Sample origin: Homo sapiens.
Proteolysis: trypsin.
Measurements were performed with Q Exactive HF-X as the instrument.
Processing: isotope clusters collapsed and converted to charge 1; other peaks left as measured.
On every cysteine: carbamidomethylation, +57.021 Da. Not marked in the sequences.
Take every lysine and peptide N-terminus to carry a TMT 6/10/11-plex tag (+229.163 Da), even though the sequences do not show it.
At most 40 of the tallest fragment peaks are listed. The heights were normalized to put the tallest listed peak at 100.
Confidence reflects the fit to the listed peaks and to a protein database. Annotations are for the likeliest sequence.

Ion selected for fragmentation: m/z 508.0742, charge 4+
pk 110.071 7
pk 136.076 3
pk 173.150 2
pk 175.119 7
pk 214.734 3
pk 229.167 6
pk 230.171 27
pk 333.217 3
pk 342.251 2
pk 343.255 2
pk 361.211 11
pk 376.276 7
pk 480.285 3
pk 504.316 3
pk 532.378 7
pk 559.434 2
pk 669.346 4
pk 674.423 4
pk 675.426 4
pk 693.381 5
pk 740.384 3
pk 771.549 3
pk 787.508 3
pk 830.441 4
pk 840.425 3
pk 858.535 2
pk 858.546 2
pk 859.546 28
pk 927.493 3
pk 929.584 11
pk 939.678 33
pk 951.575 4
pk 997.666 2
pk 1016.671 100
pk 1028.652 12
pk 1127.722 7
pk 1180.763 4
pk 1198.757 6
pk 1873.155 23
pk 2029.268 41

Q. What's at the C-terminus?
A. R, arginine.

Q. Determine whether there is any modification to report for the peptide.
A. Modifications to report: none.

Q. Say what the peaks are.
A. 175.119 = y1; 230.171 = tag ion; 532.378 = y2; 559.434 = a1; 787.508 = b3; 858.546 = b4; 929.584 = b5; 1028.652 = b6; 1127.722 = b7; 1198.757 = b8; 2029.268 = parent

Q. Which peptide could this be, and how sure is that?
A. KAEAAVVAVAEKR
How sure: very high

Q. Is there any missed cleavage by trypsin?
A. The count is 2, after K1 and K12.